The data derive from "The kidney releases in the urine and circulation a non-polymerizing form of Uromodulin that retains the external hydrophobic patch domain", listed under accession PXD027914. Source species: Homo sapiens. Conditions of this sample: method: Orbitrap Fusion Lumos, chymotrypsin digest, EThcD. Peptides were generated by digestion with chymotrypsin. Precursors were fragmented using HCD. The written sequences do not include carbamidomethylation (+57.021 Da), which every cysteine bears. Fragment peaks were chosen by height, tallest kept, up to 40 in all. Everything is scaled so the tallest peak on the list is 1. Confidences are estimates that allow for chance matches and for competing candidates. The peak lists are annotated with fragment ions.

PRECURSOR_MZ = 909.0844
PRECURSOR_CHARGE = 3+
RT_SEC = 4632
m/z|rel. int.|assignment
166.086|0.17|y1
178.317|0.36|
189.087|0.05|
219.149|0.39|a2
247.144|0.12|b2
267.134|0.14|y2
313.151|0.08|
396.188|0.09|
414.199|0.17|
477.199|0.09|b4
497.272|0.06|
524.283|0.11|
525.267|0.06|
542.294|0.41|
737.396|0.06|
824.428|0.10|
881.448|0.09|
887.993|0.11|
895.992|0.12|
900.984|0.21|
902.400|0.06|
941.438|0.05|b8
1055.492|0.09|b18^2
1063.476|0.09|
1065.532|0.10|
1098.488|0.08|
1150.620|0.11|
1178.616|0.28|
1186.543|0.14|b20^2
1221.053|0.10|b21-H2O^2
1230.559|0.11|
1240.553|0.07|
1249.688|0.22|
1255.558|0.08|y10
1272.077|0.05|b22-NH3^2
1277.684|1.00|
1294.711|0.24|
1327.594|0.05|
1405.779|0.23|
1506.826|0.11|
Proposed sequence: FVDDVEVHTAQTQPREEQFN[+0.9840]STF - 80%; or FVDDVEVHTAQTQPREEQ[+0.9840]FNSTF - 5%
Precursor neutral mass: 2724.231 Da